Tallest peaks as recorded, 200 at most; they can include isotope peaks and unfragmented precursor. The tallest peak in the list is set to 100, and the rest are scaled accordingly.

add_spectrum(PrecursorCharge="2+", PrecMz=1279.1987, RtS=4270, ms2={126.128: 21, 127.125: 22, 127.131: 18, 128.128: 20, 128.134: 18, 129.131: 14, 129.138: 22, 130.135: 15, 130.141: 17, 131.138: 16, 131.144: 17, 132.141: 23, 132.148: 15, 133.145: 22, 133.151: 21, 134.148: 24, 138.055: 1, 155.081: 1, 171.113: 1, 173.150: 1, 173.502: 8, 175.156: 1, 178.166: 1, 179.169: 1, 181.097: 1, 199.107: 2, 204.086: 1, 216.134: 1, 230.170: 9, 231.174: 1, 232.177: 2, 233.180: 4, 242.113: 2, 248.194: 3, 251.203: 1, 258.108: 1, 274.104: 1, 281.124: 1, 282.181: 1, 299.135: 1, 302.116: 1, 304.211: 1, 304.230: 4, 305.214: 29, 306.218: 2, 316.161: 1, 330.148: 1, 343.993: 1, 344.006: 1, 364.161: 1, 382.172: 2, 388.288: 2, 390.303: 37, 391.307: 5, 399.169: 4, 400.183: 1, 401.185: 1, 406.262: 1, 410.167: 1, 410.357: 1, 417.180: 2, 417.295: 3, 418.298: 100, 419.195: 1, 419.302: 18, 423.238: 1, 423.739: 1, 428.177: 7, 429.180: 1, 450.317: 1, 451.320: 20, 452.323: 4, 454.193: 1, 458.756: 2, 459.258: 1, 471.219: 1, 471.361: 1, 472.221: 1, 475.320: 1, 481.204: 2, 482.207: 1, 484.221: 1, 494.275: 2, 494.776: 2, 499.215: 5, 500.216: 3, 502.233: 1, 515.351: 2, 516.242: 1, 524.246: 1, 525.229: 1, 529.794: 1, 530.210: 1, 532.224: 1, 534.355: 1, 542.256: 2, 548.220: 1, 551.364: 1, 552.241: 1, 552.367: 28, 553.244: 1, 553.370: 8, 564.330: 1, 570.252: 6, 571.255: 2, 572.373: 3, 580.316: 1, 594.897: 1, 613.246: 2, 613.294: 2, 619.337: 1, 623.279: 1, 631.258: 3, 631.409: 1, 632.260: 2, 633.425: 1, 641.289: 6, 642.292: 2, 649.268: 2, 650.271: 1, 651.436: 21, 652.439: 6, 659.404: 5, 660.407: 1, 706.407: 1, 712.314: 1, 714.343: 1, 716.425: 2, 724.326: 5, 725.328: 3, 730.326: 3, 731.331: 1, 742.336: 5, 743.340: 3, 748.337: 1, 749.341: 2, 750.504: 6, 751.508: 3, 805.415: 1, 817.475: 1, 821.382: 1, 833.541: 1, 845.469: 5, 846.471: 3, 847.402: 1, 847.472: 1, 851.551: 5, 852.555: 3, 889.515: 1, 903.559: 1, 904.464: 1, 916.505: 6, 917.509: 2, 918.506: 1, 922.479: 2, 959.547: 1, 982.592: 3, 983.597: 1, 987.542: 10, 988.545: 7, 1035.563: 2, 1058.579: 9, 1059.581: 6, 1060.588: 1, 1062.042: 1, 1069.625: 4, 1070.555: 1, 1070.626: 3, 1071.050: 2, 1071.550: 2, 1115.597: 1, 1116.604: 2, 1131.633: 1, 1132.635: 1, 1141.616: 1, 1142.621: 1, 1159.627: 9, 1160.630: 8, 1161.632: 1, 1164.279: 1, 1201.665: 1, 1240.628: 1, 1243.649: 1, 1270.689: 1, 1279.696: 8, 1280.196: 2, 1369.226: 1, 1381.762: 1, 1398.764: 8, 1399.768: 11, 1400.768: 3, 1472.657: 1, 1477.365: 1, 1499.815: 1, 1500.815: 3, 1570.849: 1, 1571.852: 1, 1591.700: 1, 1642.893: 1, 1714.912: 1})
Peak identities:
| m/z | ion |
|---|---|
| 126.128 | reporter ion |
| 127.125 | reporter ion |
| 127.131 | reporter ion |
| 128.128 | reporter ion |
| 128.134 | reporter ion |
| 129.131 | reporter ion |
| 129.138 | reporter ion |
| 130.135 | reporter ion |
| 130.141 | reporter ion |
| 131.138 | reporter ion |
| 131.144 | reporter ion |
| 132.141 | reporter ion |
| 132.148 | reporter ion |
| 133.145 | reporter ion |
| 133.151 | reporter ion |
| 134.148 | reporter ion |
| 155.081 | PG internal |
| 171.113 | TP-28 internal |
| 181.097 | TP-18 internal |
| 199.107 | TP internal |
| 242.113 | PGS internal |
| 258.108 | GEA internal |
| 274.104 | SGE internal |
| 299.135 | PGSG internal |
| 305.214 | cleaved tag |
| 306.218 | cleaved tag 13C |
| 330.148 | PTM internal |
| 390.303 | a1 |
| 391.307 | a1 13C |
| 417.180 | PTMS internal |
| 418.298 | b1 |
| 419.195 | SMTV internal |
| 419.302 | b1 13C |
| 428.177 | PGSGE internal |
| 429.180 | PGSGE internal 13C |
| 451.320 | y1 |
| 452.323 | y1 13C |
| 499.215 | PGSGEA internal |
| 500.216 | PGSGEA internal 13C |
| 515.351 | b2 |
| 534.355 | y2-18 |
| 548.220 | PTMSM internal |
| 552.367 | y2 |
| 553.370 | y2 13C |
| 572.373 | b3 |
| 631.409 | a4 |
| 633.425 | y3-18 |
| 649.268 | PTMSMT internal |
| 650.271 | PTMSMT internal 13C |
| 651.436 | y3 |
| 652.439 | y3 13C |
| 659.404 | b4 |
| 660.407 | b4 13C |
| 716.425 | b5 |
| 750.504 | y4 |
| 751.508 | y4 13C |
| 817.475 | a6 |
| 833.541 | y5-18 |
| 845.469 | b6 |
| 846.471 | b6 13C |
| 847.472 | b6 13C2 |
| 851.551 | y5 |
| 852.555 | y5 13C |
| 916.505 | b7 |
| 917.509 | b7 13C |
| 918.506 | b7 13C2 |
| 959.547 | a8 |
| 982.592 | y6 |
| 983.597 | y6 13C |
| 987.542 | b8 |
| 988.545 | b8 13C |
| 1058.579 | b9 |
| 1059.581 | b9 13C |
| 1060.588 | b9 13C2 |
| 1062.042 | y19-17^2+ |
| 1069.625 | y7 |
| 1070.555 | y19^2+ |
| 1070.626 | y7 13C |
| 1071.050 | y19^2+ 13C |
| 1071.550 | y19^2+ 13C2 |
| 1131.633 | a10 |
| 1132.635 | a10 13C |
| 1141.616 | b10-18 |
| 1142.621 | b10-18 13C |
| 1159.627 | b10 |
| 1160.630 | b10 13C |
| 1161.632 | b10 13C2 |
| 1270.689 | p-17^2+ |
| 1398.764 | y10 |
| 1399.768 | y10 13C |
| 1400.768 | y10 13C2 |
| 1499.815 | y11 |
| 1570.849 | y12 |
| 1571.852 | y12 13C |
Assignment: [TMTpro]-LPGSGEAAATPTMSMTVVTK[TMTpro]
Conf.: 0.99
Elemental formula: C98[13C]14H191N23[15N]4O35S2
Calculated monoisotopic mass: 2556.3788 Da
Error: +1.6 ppm
Explained intensity: 81%
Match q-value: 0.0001
Precursor neutral mass: 2556.383 Da
Residues whose order the peaks leave open: P11-M13

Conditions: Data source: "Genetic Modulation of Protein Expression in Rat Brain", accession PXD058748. In terms of species, the sample is from Rattus norvegicus. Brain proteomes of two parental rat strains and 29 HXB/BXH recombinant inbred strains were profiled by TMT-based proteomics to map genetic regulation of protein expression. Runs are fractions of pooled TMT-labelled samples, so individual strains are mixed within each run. Experimental condition: material: whole brain. Proteolytic enzyme: trypsin. Precursors were fragmented using HCD; instrument: Orbitrap Fusion.